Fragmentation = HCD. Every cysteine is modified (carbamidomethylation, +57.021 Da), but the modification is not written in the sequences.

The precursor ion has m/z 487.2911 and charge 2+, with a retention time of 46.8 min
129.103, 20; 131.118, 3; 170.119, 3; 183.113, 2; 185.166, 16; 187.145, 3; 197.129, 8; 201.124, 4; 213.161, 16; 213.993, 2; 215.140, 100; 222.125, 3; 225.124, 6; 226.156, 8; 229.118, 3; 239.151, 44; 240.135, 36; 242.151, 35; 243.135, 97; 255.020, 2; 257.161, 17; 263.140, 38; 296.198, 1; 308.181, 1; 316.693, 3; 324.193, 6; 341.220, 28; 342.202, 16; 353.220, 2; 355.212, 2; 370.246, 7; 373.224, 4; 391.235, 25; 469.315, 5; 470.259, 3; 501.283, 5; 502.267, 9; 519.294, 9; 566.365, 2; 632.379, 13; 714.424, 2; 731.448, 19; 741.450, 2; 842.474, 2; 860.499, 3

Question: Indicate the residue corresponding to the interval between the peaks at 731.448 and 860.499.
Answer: Observed difference: 129.051. Matching residue: glutamate (E). Residue mass: 129.043.

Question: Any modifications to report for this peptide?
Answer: No modifications to list.

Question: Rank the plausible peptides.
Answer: IEVLQKPF 0.99

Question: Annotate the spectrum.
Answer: 215.140 [a2+] | 243.135 [b2+] | 263.140 [y2+] | 242.151 [LQ internal] | 341.220 [VLQ internal] | 391.235 [y3+] | 731.448 [y6+] | 257.161 [QK internal] | 213.161 [VL internal] | 342.202 [b3+] | 185.166 [VL-CO internal] | 632.379 [y5+] | 519.294 [y4+] | 502.267 [y4-NH3+] | 226.156 [KP internal] | 370.246 [LQK internal] | 324.193 [b3-H2O+] | 225.124 [b2-H2O+] | 469.315 [VLQK internal] | 501.283 [y4-H2O+] | 201.124 [EV-CO internal] | 373.224 [y3-H2O+] | 860.499 [y7+] | 229.118 [EV internal] | 470.259 [EVLQ internal] | 316.693 [y5++] | 714.424 [y6-NH3+] | 842.474 [y7-H2O+] | 308.181 [y5-NH3++]

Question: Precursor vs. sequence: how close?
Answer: Expected m/z 487.2895; deviation +3.3 ppm.